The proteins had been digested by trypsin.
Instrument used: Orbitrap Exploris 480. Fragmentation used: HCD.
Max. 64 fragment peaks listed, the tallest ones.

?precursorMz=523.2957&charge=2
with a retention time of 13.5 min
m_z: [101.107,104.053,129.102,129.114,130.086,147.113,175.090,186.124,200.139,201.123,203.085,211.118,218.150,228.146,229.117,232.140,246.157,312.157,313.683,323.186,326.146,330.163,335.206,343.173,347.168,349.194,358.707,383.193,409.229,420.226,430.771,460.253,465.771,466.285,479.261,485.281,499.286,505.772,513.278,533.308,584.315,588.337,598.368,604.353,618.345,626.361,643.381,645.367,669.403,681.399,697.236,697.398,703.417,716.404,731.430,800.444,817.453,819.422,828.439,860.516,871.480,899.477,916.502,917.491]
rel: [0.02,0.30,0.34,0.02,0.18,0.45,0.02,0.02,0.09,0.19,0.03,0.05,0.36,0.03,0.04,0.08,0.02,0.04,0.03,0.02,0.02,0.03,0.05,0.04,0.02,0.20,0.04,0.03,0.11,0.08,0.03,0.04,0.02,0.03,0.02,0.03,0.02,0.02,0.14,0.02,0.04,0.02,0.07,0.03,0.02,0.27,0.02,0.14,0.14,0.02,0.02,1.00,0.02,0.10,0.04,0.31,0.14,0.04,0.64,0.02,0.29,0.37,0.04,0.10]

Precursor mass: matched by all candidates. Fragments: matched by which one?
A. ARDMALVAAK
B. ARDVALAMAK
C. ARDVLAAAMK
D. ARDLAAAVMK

It's B: ARDVALAMAK. b and y ion matches: 7 for A, 15 for B, 11 for C and 5 for D.

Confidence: 0.99
Ions assigned: y1 +K at 147.11, y2 +A at 218.15, y3 +M at 349.19, y4 +A at 420.23, y5 +L at 533.31, y6 +A at 604.35, y7 +V at 703.42, b2 +AR at 228.15, b3 +D at 343.17, b5 +VA at 513.28, b6 +L at 626.36, b6 2+ at 313.68, b7 +A at 697.40, b8 +M at 828.44, b9 +A at 899.48, y1-H2O at 129.10, y1-NH3 at 130.09, y2-H2O at 200.14, y2-NH3 at 201.12, y9-NH3 2+ at 479.26, b2-NH3 at 211.12, b3-NH3 at 326.15, a5 at 485.28, a6 at 598.37, a7 at 669.40, a8 at 800.44, a9 at 871.48, internal AM-CO at 175.09, internal AM at 203.09, immonium K at 101.11, immonium M at 104.05, immonium R at 129.11